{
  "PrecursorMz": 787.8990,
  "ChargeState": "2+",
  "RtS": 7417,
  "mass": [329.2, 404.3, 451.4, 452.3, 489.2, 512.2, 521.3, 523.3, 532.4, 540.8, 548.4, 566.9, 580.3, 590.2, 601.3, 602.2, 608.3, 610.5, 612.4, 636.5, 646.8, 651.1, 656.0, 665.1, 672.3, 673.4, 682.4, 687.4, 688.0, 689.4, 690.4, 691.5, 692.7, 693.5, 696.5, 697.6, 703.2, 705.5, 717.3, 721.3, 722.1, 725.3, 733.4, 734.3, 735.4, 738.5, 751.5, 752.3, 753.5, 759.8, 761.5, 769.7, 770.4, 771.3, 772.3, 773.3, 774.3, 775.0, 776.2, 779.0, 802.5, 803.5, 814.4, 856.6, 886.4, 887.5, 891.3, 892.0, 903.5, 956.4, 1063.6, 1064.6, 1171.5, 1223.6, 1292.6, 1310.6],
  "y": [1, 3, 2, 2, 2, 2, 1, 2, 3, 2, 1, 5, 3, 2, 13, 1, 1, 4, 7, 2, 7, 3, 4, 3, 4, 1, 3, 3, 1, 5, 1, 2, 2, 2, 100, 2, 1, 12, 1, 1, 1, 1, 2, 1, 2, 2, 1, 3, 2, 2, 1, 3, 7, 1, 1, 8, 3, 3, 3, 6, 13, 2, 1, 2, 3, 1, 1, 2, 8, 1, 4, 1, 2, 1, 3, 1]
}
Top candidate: (+304.21)-VDGLLTC(+57.02)C(+57.02)SVF, almost certain
Modifications: a TMTpro tag on the N-terminus, carbamidomethylation on C7 and carbamidomethylation on C8
Precursor error: +1.9 ppm
Bonds covered: 5 of 10
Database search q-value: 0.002
From protein: N(G),N(G)-dimethylarginine dimethylaminohydrolase 1 (Ddah1, O08557)
Observed mass: 1573.783 Da
Peptide ends: one end was not made by the enzyme
Fragment annotation:
mz,ion
802.5,b5+
773.3,y6+
903.5,b6+
779.0,precursor-H2O++
689.4,b4+
1063.6,b7+
672.3,y5+
886.4,y7+
404.3,b1+
1292.6,b9-H2O+
774.3,y6+ 13C
1171.5,y10+
803.5,b5+ 13C
690.4,b4+ 13C
673.4,y5+ 13C
1064.6,b7+ 13C
887.5,y7+ 13C

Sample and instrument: The sample was sourced from Rattus norvegicus. Sample conditions: strain: Sprague Dawley; material: supraoptic nucleus (neuronal cell bodies); group: treatments mixed within TMT plex: control and 48 h water deprivation; fraction: 13. The peptides come from proteins digested with trypsin. Acquisition: CID on Orbitrap Fusion Lumos. Low-resolution MS/MS; allow 0.5 m/z on fragment masses.